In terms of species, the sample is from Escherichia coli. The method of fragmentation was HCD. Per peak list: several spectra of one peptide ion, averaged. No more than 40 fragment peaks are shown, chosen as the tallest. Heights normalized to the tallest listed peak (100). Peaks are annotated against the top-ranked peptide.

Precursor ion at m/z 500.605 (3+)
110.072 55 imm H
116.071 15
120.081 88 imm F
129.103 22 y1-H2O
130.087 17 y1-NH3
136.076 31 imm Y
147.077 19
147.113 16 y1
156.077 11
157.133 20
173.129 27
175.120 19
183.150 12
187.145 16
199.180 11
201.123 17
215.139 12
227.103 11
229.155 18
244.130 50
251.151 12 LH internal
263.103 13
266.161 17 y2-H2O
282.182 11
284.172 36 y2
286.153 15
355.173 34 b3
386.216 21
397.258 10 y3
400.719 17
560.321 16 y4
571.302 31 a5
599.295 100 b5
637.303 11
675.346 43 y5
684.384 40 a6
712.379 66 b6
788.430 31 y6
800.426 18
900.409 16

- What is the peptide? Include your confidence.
  E[Glu->pyro-Glu]SRPFILDYLHK [0.99]